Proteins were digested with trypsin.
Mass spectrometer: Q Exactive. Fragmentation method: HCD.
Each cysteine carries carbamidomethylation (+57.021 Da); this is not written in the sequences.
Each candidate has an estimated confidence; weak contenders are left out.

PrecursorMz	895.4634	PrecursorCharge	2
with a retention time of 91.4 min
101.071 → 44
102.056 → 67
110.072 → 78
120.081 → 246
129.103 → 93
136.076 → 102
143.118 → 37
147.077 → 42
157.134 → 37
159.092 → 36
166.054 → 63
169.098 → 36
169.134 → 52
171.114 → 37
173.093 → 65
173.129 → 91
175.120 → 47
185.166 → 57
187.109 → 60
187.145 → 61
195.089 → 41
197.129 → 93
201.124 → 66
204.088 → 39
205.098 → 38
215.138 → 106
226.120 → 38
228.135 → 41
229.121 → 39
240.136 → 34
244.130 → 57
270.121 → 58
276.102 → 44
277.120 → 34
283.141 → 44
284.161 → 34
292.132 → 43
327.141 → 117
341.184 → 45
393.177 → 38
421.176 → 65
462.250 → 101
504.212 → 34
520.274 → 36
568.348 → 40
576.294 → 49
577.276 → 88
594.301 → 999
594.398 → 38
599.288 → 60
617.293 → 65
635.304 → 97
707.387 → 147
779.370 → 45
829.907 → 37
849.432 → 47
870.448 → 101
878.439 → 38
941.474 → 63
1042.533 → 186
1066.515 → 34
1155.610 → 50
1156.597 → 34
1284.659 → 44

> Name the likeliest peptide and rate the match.
LTSGFEITAYIPGIGHN
Reliability: very strong
Lower-ranked matches: none

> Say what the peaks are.
imm(E) 102.056
imm(H) 110.072
imm(F) 120.081
imm(Y) 136.076
int. GI-CO 143.118
int. GI 171.114
int. TA 173.093
a2 187.145
int. GH 195.089
b2-H2O 197.129
int. GF 205.098
b2 215.138
int. GIG 228.135
y2 270.121
int. FE 277.120
b3-H2O 284.161
y3 327.141
b4-H2O 341.184
int. TSGF 393.177
int. PGIGH 462.250
y6-NH3 577.276
y6 594.301
b6-H2O 617.293
b6 635.304
y7 707.387
y16-H2O++ 829.907
b8 849.432
y8 870.448
y9 941.474
y10 1042.533
y11 1155.610
y12 1284.659

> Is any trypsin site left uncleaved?
Zero.